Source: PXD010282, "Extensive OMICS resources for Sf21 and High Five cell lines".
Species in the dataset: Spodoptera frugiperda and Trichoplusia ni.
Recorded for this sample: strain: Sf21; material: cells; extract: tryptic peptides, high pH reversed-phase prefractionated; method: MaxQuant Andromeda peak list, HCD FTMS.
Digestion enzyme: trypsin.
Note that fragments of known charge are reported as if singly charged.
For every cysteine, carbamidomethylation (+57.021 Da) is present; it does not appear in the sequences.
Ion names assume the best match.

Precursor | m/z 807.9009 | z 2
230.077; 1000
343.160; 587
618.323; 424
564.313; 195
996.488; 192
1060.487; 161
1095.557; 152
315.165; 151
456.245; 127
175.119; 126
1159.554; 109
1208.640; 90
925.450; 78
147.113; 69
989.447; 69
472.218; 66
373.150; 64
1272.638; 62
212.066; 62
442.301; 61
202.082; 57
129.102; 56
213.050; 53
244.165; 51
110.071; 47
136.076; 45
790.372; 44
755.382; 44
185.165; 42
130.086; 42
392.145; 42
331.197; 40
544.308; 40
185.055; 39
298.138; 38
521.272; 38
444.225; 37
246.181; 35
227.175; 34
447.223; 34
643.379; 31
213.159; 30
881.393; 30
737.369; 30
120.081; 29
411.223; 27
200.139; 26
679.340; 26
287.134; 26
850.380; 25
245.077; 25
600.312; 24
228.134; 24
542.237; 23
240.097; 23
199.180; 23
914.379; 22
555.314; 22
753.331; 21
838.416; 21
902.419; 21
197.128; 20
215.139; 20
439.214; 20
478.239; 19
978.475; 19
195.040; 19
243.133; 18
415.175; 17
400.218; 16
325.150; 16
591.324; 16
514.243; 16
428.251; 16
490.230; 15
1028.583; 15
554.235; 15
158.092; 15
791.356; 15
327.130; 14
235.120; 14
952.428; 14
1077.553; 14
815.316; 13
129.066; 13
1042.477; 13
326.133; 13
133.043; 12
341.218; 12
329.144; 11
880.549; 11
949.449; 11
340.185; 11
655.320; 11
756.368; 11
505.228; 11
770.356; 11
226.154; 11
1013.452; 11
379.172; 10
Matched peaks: {"immonium H": 110.071, "y1-18": 129.102, "y1-17": 130.086, "y1": 147.113, "internal-LV-28": 185.165, "internal-IL-28": 199.180, "internal-NI-28": 200.139, "a2": 202.082, "b2-18": 212.066, "b2-17": 213.050, "internal-LV": 213.159, "internal-IL": 227.175, "internal-NI": 228.134, "b2": 230.077, "internal-HP": 235.120, "y2": 246.181, "a3": 315.165, "b3-18": 325.150, "b3-17": 326.133, "internal-NIL": 341.218, "b3": 343.160, "internal-PGW[Dioxidation]": 373.150, "a4": 428.251, "b4-17": 439.214, "y3-17": 447.223, "b4": 456.245, "internal-PGW[Dioxidation]V": 472.218, "y4": 521.272, "b5": 555.314, "y5": 618.323, "y6": 755.382, "y7-64": 838.416, "y7": 902.419, "y8-64": 925.450, "y8": 989.447, "y9-64": 996.488, "y9-18": 1042.477, "y9": 1060.487, "y10-64": 1095.557, "y10": 1159.554, "y11-64": 1208.640, "y11": 1272.638}
Rank 1: DNILVASM[Oxidation]HPGW[Dioxidation]VK
Reliability: 90%
Modified residues: oxidation on M8 and dioxidation on W12; Chemical formula: C71H111N19O22S; Calculated monoisotopic mass: 1613.7872 Da; Mass error: +0.0 ppm; Share of listed intensity explained: 73%; Residues the ladder does not order: D1-N2, G11-W12